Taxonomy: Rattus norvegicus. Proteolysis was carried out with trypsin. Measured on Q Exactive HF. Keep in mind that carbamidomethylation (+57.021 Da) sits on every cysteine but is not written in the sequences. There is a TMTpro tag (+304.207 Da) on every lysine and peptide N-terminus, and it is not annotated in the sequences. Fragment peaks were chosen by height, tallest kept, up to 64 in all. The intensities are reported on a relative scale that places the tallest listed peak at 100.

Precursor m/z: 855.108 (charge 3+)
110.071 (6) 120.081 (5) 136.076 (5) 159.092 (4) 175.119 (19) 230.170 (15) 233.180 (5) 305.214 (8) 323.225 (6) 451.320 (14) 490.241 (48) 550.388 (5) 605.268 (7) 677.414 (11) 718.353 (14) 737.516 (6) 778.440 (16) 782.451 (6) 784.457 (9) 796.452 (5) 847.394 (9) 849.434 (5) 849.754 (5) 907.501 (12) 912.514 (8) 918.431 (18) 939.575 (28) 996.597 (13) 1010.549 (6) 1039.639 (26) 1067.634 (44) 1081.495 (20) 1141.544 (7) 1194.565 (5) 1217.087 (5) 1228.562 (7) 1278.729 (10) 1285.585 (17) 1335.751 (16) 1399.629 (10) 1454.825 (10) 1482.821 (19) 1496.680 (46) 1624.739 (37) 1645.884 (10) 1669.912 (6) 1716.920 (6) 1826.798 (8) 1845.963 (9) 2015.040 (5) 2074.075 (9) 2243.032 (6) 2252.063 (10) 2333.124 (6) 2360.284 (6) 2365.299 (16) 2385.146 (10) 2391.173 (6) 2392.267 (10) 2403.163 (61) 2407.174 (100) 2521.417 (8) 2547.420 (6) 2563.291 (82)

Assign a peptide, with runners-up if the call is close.
KSN[Deamidated]GAPNGFYAEIDWER
How sure: very strong

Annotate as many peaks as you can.
  2563.291 precursor
  490.241 y3
  1496.680 y12
  1067.634 b5
  1624.739 y14
  939.575 b3
  1039.639 a5
  1081.495 y8
  1482.821 b9
  175.119 y1
  918.431 y7
  1285.585 y10
  1335.751 b8
  718.353 y5
  996.597 b4
  1645.884 b10
  1454.825 a9
  1278.729 b7
  1399.629 y11
  1845.963 b12
  2074.075 b14
  847.394 y6
  1826.798 y16
  305.214 whole tag
  605.268 y4
  1228.562 y9
  1716.920 b11
  737.516 b1
  136.076 immonium Y
  120.081 immonium F
  849.434 precursor-NH3³⁺
  159.092 immonium W

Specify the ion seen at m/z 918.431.
The ion y7 gives the peak at m/z 918.431; it corresponds to the last 7 residues (AEIDWER), charge 1+.

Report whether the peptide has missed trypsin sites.
Cleavage was missed after K1, for a total of 1.